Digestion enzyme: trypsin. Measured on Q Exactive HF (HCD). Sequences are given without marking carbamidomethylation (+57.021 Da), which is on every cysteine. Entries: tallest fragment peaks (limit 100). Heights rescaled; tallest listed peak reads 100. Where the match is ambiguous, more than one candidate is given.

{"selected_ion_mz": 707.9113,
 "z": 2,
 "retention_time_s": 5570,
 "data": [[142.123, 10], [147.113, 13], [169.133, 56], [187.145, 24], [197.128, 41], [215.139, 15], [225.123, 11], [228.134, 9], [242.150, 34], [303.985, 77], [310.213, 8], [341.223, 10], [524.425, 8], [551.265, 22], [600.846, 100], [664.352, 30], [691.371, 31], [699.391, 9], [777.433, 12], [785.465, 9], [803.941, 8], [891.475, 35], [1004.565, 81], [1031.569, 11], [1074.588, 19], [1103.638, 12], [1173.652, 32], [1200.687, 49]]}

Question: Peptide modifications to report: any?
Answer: No reportable modification.

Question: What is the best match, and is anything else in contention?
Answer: LTPVLNLLTESSK
Conf.: very strong

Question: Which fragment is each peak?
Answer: 147.113 [y1]; 187.145 [a2]; 197.128 [b2-H2O]; 215.139 [b2]; 228.134 [internal LN]; 310.213 [internal PVL]; 551.265 [y5]; 600.846 [y11(2+)]; 664.352 [y6]; 699.391 [parent-NH3(2+)]; 777.433 [y7]; 891.475 [y8]; 1004.565 [y9]; 1103.638 [y10]; 1200.687 [y11]